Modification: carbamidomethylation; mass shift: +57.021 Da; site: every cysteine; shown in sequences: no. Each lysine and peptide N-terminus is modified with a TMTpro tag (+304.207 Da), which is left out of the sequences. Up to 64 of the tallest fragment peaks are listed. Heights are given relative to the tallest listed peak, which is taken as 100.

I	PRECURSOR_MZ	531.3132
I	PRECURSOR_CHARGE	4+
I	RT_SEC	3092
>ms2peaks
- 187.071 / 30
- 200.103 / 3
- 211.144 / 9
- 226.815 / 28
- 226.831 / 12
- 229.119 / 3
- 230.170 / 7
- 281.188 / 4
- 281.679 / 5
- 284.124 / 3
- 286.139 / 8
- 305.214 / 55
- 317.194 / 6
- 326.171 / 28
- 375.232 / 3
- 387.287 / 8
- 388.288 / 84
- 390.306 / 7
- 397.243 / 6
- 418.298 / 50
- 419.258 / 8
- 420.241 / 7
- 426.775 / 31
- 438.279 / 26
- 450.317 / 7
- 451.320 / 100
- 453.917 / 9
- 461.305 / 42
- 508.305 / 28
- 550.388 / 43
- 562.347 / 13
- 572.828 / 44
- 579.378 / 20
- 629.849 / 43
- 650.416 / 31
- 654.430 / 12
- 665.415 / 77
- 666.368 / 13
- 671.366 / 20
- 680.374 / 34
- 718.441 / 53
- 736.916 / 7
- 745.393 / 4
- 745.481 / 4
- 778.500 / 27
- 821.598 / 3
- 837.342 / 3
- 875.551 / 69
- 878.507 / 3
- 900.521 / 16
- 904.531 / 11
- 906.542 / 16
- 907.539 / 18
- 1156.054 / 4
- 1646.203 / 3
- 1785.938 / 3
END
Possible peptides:
#1 DKYENTLAQK 0.99
Molecular formula: C76[13C]21H159N17[15N]6O28; Bond coverage: 9 of 9; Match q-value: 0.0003; Taxon: Bdellovibrio bacteriovorus; Measured neutral mass: 2121.224 Da; Stretches of unproven order: none
Ions assigned: 281.679 y2-NH3++ | 305.214 tag ion | 317.194 y3-NH3++ | 420.241 b1 | 426.775 b2++ | 451.320 y1 | 508.305 b3++ | 562.347 y2-NH3 | 572.828 b4++ | 579.378 y2 | 629.849 b5++ | 650.416 y3 | 671.366 b6-H2O++ | 680.374 b6++ | 736.916 b7++

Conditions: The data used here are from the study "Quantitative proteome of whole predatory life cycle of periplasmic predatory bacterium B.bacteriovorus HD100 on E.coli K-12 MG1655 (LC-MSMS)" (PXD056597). Derived from Bdellovibrio bacteriovorus HD100. The peptides result from digestion with trypsin. Acquisition instrument: Orbitrap Fusion Lumos.